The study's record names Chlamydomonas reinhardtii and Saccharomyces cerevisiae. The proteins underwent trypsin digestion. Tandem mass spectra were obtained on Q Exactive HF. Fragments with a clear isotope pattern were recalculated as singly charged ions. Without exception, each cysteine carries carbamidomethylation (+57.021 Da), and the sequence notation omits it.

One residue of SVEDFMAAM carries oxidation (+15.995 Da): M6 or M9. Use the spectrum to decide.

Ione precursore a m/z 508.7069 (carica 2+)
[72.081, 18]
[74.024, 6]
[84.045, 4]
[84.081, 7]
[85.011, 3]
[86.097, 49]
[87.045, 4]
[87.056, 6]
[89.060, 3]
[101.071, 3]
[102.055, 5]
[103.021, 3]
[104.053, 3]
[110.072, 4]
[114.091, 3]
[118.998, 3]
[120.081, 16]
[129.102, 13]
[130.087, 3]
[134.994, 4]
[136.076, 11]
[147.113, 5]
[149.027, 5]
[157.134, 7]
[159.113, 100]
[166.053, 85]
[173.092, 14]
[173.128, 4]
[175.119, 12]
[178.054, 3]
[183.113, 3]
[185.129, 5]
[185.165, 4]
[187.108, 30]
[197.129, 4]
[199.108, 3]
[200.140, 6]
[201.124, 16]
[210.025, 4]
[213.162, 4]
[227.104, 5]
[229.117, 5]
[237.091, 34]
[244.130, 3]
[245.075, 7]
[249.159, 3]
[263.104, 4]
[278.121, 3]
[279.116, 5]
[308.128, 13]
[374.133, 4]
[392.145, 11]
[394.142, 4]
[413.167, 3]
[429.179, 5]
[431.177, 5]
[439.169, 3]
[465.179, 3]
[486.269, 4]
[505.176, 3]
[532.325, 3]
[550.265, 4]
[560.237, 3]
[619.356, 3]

y1 at 166.053, y2 at 237.091 and y3 at 308.128 can be matched with the modification on M9, but not with it on M6. SVEDFMAAM(+15.99), with M9 as the site.

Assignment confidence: 99%
Ions assigned:
166.053 → y1
237.091 → y2
308.128 → y3
439.169 → y4
187.108 → b2
431.177 → b4
173.092 → y2-CH4SO
244.130 → y3-CH4SO
413.167 → b4-H2O
560.237 → b5-H2O
159.113 → a2
201.124 → int VE-CO
229.117 → int VE
245.075 → int ED
263.104 → int DF
279.116 → int FM
374.133 → int EDF-H2O
392.145 → int EDF
394.142 → int DFM
465.179 → int DFMA
72.081 → imm(V)
84.045 → imm(E-H2O)
102.055 → imm(E)
104.053 → imm(M)
120.081 → imm(F)